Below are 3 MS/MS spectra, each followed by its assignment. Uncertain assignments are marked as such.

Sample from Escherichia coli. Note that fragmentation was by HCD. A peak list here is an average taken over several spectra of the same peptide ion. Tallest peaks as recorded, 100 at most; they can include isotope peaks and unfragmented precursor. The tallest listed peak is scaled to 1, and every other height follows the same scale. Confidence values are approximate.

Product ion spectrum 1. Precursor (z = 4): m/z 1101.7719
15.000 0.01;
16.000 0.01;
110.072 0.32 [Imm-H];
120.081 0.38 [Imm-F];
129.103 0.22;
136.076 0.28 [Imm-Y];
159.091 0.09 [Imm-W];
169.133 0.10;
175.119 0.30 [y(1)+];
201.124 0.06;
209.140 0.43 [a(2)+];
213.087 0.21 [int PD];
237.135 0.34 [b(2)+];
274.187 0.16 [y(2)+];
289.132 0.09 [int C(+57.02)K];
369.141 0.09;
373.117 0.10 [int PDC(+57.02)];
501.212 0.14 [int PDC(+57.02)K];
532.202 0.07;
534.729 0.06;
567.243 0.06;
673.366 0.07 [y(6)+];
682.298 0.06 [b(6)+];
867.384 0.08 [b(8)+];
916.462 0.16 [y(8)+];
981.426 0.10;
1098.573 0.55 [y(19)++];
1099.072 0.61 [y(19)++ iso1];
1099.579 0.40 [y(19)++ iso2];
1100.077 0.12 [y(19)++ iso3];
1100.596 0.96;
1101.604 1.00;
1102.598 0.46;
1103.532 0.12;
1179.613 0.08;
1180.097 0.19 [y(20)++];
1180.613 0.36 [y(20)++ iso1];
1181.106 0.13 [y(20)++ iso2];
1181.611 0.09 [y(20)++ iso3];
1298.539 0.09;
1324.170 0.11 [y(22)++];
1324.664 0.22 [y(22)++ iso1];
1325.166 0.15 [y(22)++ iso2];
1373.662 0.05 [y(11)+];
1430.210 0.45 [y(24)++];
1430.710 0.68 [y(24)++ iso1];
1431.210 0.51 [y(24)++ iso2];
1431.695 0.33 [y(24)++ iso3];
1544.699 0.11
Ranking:
#1 HVANMENAN(+0.98)STEFVPDC(+57.02)KYPVVALITEWRDENGNVEVR [about even]
#2 HVANMENANSTEFVPDC(+57.02)KYPVVALITEWRDEN(+0.98)GNVEVR [less likely]
#3 HVANMEN(+0.98)ANSTEFVPDC(+57.02)KYPVVALITEWRDENGNVEVR [less likely]

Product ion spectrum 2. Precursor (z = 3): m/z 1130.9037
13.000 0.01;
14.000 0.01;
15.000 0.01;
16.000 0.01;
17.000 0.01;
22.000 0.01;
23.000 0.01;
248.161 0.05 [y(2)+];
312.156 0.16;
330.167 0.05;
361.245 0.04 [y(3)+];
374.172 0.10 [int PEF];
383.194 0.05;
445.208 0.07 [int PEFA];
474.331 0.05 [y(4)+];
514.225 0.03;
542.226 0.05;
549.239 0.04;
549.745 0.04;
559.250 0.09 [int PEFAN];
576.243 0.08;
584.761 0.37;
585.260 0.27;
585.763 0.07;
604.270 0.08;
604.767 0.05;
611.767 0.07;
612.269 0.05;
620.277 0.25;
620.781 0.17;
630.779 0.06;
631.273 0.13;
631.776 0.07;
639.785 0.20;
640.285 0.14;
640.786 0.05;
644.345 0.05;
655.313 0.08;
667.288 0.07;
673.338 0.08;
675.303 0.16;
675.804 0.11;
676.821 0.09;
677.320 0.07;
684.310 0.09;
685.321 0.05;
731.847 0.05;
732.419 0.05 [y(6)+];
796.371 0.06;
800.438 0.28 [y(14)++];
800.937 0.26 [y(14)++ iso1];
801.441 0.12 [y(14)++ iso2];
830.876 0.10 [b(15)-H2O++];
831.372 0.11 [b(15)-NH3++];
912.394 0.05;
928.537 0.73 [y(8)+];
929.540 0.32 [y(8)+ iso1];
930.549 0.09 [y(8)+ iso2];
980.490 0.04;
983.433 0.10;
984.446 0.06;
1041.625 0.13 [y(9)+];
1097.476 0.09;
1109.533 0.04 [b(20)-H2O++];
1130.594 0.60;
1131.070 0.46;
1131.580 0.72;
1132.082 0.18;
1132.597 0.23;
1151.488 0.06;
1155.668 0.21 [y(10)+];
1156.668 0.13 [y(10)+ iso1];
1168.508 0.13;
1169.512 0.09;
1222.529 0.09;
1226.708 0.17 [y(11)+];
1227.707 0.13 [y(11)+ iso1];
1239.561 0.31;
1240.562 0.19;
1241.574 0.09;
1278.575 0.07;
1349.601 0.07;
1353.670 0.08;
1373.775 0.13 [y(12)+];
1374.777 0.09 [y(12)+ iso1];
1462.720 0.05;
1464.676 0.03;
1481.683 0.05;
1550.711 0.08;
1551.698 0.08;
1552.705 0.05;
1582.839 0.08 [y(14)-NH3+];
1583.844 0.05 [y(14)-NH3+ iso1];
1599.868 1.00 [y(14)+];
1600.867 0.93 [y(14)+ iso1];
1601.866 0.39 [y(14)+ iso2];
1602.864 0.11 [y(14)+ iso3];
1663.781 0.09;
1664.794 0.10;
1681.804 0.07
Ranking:
#1 HHQTYVNNAN(+0.98)AALENLPEFANLPVEELITK [less likely]
#2 HHQTYVN(+0.98)NANAALENLPEFANLPVEELITK [less likely]
#3 HHQTYVNN(+0.98)ANAALENLPEFANLPVEELITK [less likely]
#4 HHQTYVNNANAALEN(+0.98)LPEFANLPVEELITK [less likely]

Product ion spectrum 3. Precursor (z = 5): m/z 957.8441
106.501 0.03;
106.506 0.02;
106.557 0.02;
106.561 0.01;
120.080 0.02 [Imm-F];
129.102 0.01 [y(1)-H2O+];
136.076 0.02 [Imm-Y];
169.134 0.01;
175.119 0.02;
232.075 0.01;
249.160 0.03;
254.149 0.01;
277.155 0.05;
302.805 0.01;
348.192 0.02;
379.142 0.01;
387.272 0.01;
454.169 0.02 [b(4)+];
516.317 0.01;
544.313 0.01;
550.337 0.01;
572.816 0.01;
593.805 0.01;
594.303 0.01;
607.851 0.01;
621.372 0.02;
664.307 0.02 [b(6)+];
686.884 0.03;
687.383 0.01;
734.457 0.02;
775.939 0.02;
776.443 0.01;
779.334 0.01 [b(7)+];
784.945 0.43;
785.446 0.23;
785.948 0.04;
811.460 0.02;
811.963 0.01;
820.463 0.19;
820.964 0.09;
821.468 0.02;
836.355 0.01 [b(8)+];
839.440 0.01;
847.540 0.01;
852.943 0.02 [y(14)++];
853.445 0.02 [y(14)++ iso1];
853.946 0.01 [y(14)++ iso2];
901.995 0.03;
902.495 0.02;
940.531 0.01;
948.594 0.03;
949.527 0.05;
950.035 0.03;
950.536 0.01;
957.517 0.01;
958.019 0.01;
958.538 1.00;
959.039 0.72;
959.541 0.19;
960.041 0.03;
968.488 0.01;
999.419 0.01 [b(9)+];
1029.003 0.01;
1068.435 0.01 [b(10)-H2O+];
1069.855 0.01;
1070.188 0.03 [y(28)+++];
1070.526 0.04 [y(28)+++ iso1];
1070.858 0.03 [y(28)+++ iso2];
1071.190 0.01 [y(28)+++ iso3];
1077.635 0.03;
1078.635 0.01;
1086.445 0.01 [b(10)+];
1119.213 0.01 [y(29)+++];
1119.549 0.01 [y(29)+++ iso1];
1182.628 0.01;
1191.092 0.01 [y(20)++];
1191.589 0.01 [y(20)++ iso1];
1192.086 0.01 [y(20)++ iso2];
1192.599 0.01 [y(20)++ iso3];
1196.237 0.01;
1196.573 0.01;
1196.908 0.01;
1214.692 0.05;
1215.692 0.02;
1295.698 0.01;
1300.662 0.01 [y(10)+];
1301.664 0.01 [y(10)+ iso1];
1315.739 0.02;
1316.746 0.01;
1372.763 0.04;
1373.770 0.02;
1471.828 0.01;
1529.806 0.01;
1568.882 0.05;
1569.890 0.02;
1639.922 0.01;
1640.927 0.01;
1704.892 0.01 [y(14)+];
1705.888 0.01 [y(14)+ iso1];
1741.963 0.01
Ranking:
#1 HSDNPLN(+0.98)GYSIC(+57.02)AFPDAADKQ(+0.98)TPDIGYMPGHLTWYFGEELKK [highly likely]